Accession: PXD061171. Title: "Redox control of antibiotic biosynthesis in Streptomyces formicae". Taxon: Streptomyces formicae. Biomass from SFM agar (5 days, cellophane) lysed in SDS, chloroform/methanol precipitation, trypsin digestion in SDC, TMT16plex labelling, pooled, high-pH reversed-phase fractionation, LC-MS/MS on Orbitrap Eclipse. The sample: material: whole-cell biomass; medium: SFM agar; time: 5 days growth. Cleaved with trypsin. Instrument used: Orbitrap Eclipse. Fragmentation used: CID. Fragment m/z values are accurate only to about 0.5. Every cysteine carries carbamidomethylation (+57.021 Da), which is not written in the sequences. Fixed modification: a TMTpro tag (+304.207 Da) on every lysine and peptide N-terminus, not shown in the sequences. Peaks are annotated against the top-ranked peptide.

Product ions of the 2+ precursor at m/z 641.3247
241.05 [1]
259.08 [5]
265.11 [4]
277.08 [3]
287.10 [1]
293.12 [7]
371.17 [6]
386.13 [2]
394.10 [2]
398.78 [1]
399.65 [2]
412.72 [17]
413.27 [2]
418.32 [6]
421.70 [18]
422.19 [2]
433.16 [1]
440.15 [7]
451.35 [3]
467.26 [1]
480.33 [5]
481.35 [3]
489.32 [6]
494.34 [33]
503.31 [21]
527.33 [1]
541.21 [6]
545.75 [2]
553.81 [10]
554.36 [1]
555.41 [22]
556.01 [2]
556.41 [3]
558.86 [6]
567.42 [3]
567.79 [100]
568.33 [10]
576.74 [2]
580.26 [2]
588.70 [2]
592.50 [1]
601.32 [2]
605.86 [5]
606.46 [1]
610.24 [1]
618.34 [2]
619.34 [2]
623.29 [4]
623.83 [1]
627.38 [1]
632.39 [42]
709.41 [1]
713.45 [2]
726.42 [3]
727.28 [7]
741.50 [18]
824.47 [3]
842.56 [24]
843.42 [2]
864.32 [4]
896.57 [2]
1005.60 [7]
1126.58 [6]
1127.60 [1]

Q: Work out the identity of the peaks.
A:
y(2)-H2O: 259.08
y(2): 277.08
b(4)-H2O++: 412.72
b(1): 418.32
b(4)++: 421.70
y(3)-H2O: 422.19
y(3): 440.15
b(5)-H2O++: 494.34
b(5)++: 503.31
y(4): 541.21
b(2): 555.41
b(6)++: 567.79
prec-H2O++: 632.39
a(3): 713.45
y(5): 727.28
b(3): 741.50
b(4)-H2O: 824.47
b(4): 842.56
b(4) iso1: 843.42
y(6): 864.32
b(5): 1005.60

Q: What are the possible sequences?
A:
* IHWTYEE (very high, 99%)

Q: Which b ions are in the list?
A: b1, b2, b3, b4, b5 and b6.

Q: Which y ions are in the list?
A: y2, y3, y4, y5 and y6.

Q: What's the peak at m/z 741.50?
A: Ion b(3) is the peak at m/z 741.50: the first 3 residues (IHW), charge 1+.